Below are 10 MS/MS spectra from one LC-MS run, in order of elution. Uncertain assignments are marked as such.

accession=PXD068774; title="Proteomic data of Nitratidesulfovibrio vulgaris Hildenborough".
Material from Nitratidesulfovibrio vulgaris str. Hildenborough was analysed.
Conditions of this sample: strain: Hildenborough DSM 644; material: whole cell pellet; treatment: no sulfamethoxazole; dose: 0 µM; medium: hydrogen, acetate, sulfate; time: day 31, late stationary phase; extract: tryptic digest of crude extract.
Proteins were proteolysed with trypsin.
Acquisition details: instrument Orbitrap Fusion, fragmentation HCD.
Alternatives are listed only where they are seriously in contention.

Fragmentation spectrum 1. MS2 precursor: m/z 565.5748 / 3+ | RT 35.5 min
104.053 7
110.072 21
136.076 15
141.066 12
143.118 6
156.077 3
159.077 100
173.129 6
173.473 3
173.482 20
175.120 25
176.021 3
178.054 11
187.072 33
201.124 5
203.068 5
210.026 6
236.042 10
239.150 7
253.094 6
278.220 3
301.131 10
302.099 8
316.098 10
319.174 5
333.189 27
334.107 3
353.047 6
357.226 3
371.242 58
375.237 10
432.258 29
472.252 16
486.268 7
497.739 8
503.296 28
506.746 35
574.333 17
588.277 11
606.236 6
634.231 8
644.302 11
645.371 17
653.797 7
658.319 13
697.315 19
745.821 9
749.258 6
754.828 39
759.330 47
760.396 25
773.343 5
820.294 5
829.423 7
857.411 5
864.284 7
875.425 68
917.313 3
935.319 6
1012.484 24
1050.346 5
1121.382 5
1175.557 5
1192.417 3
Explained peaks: y1 at 175.120, y3 at 333.189, y4 at 432.258, y5 at 503.296, y6 at 574.333, y7 at 645.371, y8 at 760.396, y9 at 875.425, y10 at 1012.484, y10++ at 506.746, y11 at 1175.557, y11++ at 588.277, y12++ at 653.797, y13++ at 697.315, y14++ at 754.828, b2 at 187.072, b3 at 302.099, b7 at 820.294, b8 at 935.319, b9 at 1050.346, b10 at 1121.382, b11 at 1192.417, y5-NH3 at 486.268, y9-H2O at 857.411, y10-H2O++ at 497.739, y14-H2O++ at 745.821, b8-H2O at 917.313, a2 at 159.077, int(DS) at 203.068, int(HN[+0.9840]) at 253.094, int(YH) at 301.131, int(DSM-H2O) at 316.098, int(DSM) at 334.107, immonium M at 104.053, immonium H at 110.072, immonium Y at 136.076
Interpretation: DADSMYHN[+0.9840]DAAAVSAR [confident]

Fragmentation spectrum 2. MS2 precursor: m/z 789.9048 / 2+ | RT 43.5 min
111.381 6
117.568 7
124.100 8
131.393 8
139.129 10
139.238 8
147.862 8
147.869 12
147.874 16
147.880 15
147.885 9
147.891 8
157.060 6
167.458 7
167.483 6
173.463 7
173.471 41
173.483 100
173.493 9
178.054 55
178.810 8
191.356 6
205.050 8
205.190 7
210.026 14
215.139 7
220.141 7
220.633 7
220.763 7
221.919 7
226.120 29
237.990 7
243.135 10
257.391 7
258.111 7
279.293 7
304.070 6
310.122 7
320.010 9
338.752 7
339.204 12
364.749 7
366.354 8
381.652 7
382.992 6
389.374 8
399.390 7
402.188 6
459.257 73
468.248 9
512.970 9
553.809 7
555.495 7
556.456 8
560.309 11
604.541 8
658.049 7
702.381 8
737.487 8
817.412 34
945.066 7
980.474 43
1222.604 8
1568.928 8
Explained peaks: y4 at 459.257, y5 at 560.309, y7 at 702.381, y8 at 817.412, y9 at 980.474, y11 at 1222.604, b3-H2O at 226.120, b4-H2O at 339.204, b5-H2O at 468.248, int(N[+0.9840]AA) at 258.111
Interpretation: AATLELYN[+0.9840]AATPQSK [probable]

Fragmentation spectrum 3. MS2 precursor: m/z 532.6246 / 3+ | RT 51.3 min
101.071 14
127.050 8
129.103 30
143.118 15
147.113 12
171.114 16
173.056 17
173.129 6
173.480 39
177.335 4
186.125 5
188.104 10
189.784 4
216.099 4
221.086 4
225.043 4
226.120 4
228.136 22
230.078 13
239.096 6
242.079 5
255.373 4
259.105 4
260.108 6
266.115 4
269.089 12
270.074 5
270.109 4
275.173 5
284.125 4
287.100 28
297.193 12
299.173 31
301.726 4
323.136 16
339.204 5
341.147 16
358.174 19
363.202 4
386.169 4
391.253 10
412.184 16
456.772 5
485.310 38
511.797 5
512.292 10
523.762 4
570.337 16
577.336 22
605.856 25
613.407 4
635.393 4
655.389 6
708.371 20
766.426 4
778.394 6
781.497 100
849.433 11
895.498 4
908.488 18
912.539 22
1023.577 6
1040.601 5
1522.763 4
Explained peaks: y1 at 147.113, y2 at 275.173, y4 at 485.310, y5 at 613.407, y7 at 781.497, y7++ at 391.253, y8 at 912.539, y8++ at 456.772, y9 at 1040.601, y10++ at 570.337, y11++ at 605.856, y12++ at 655.389, b2 at 173.056, b3 at 287.100, b4 at 386.169, y1-H2O at 129.103, y9-NH3 at 1023.577, y9-NH3++ at 512.292, b3-H2O at 269.089, b3-NH3 at 270.074, a3 at 259.105, a4 at 358.174, int(VA-CO) at 143.118, int(VA) at 171.114, int(VQ) at 228.136, int(N[+0.9840]N) at 230.078, int(QM) at 260.108, int(PAK) at 297.193, int(AVQ) at 299.173, int(PLQ) at 339.204, int(PAKPLQ) at 635.393, immonium Q at 101.071
Interpretation: GN[+0.9840]NVAVQMPAKPLQK [probable]

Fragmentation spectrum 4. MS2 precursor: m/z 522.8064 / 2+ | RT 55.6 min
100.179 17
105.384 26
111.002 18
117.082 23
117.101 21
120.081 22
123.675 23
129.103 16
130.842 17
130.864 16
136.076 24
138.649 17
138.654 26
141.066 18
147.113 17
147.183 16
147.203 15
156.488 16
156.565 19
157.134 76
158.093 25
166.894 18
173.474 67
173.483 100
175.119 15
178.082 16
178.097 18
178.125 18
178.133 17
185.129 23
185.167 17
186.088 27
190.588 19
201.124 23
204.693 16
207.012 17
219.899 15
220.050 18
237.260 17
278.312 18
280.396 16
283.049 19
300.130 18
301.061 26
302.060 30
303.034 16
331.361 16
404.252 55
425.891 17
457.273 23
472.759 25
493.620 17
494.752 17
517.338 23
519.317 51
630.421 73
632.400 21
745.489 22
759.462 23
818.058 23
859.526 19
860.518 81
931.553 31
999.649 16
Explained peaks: y1 at 147.113, y5 at 519.317, y6 at 632.400, y7 at 745.489, y8 at 859.526, b2 at 186.088, b3 at 300.130, y1-H2O at 129.103, y9-NH3++ at 457.273, a2 at 158.093
Interpretation: NANLISTALK [likely]

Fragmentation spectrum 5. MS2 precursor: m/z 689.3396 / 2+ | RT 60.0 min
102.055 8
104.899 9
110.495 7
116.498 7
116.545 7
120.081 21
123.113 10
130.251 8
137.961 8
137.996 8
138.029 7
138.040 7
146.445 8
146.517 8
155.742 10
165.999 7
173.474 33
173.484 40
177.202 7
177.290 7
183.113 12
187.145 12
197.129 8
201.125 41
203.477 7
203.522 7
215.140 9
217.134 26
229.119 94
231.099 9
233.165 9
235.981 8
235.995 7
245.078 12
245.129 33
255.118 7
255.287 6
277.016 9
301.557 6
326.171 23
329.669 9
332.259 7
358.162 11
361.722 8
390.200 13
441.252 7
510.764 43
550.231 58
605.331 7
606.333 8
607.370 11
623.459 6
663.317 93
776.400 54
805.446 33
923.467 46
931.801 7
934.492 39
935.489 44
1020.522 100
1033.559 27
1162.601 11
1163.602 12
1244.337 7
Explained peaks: y3 at 390.200, y4 at 550.231, y5 at 663.317, y6 at 776.400, y7 at 923.467, y8 at 1020.522, y8++ at 510.764, b2 at 229.119, b3 at 358.162, a2 at 201.125, int(PF-CO) at 217.134, int(DE) at 245.078, int(PF) at 245.129, immonium E at 102.055, immonium F at 120.081
Interpretation: LDEPFILC[+57.0215]NEK [confident]

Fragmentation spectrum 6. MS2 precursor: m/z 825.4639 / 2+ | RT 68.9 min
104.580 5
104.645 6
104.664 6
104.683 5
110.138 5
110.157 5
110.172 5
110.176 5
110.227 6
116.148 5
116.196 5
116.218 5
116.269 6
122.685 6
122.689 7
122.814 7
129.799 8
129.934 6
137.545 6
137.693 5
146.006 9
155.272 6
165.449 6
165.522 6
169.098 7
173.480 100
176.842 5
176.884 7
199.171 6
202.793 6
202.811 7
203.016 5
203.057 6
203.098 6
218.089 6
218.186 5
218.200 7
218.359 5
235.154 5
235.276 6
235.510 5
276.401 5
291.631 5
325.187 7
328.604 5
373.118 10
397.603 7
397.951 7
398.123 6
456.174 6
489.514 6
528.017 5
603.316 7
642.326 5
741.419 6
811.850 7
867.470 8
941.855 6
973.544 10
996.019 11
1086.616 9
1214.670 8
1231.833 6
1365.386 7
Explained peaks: y5 at 603.316, y9 at 973.544, y10 at 1086.616, y11 at 1214.670, y14++ at 741.419, b2 at 169.098
Interpretation: PAAPVQLAVSLPETTR [possible]

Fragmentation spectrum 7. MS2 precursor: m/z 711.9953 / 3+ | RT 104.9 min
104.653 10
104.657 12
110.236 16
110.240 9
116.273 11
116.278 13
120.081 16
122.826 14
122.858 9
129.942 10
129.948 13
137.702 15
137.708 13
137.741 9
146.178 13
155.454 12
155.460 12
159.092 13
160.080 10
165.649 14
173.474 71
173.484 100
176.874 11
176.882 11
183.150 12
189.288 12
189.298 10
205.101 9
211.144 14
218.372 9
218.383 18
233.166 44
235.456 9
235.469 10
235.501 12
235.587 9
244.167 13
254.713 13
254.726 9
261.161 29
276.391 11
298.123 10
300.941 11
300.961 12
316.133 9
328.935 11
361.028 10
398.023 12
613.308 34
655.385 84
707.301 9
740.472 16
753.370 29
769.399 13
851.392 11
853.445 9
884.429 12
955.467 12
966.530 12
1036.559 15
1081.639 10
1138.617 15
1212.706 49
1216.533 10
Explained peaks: y6 at 613.308, y8 at 769.399, y9 at 884.429, y10 at 955.467, y12 at 1216.533, y16++ at 851.392, b3-H2O at 316.133, a2 at 205.101, immonium W at 159.092
Interpretation: MTTVEGLWTC[+57.0215]ADGVGASGH[+57.0215]K [unlikely]

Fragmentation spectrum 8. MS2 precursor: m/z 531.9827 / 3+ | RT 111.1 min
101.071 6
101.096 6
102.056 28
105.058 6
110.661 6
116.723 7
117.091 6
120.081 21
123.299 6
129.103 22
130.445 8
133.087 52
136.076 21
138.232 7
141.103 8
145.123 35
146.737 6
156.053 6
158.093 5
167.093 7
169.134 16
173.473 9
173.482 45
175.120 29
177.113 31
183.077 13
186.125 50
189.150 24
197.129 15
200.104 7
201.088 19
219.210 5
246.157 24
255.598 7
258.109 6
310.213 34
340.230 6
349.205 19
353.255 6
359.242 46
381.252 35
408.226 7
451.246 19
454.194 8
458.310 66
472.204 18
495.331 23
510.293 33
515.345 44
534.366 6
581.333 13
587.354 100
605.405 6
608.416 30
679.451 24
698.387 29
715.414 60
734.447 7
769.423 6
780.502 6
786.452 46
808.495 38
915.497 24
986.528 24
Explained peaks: y1 at 175.120, y2 at 246.157, y3 at 359.242, y4 at 458.310, y5 at 587.354, y6 at 715.414, y7 at 786.452, y8 at 915.497, y9 at 986.528, b1 at 186.125, b4 at 495.331, b5 at 608.416, b6 at 679.451, b6++ at 340.230, b7 at 808.495, y1-NH3 at 158.093, y6-NH3 at 698.387, y6-H2O++ at 349.205, y7-NH3 at 769.423, b2-H2O++ at 141.103, a7 at 780.502, int(PV-CO) at 169.134, int(AE-H2O) at 183.077, int(PV) at 197.129, int(AQ) at 200.104, int(AE) at 201.088, int(QE) at 258.109, int(IPV) at 310.213, int(PVLA) at 381.252, int(PVLAE) at 510.293, int(PVLAEA) at 581.333, immonium Q at 101.071, immonium E at 102.056
Interpretation: [+57.0215]-KIPVLAEAQEVIAR [likely]; alternatively K[+57.0215]IPVLAEAQEVIAR [unlikely]
The fragments leave the site open.

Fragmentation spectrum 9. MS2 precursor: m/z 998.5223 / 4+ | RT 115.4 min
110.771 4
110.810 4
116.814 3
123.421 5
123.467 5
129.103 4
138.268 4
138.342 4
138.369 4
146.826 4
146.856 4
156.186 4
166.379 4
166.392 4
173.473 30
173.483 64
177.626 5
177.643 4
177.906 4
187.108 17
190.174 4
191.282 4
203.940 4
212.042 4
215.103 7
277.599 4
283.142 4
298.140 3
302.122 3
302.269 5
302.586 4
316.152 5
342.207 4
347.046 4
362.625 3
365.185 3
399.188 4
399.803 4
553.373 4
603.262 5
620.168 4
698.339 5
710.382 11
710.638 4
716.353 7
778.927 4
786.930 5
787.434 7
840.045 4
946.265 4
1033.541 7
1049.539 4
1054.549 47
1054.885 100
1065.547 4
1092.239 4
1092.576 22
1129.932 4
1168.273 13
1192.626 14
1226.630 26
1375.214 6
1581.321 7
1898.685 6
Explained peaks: y24++ at 1226.630, y31++ at 1581.321, y31+++ at 1054.549, y32+++ at 1092.239, y33+++ at 1129.932, y34+++ at 1168.273, b2 at 215.103, b3 at 316.152, b6 at 603.262, b7 at 716.353, y1-H2O at 129.103, b3-H2O at 298.140, b4-H2O at 399.188, b7-H2O at 698.339, a2 at 187.108, int(NPA) at 283.142, y31+++ isotope at 1054.885, y32+++ isotope at 1092.576
Interpretation: DVTTADLIPTTNPAKPAEVVASIC[+57.0215]QAGRPEIDDAIAAAK with an M+1 precursor [possible]

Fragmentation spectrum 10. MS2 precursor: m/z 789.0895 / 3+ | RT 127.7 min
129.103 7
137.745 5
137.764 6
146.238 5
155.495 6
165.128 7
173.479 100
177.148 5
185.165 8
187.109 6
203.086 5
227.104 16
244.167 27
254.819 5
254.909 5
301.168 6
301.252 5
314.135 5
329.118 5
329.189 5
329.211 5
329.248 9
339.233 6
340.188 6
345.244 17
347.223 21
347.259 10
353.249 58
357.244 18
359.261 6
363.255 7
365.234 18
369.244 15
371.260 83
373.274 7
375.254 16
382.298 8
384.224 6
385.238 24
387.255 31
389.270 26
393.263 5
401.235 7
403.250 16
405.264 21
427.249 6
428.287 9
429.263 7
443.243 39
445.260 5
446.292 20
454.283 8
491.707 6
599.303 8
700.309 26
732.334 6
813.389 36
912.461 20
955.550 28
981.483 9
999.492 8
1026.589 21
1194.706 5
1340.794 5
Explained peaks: y2 at 244.167, y3 at 357.244, y4 at 428.287, y7++ at 385.238, y9 at 955.550, y10 at 1026.589, b7 at 700.309, b8 at 813.389, b9 at 912.461, b10 at 999.492, y1-H2O at 129.103, b10-H2O at 981.483, int(SPE) at 314.135, int(PEL) at 340.188
Interpretation: EHGFSAAIVSPELAGEDLLALPK with an M+1 precursor [probable]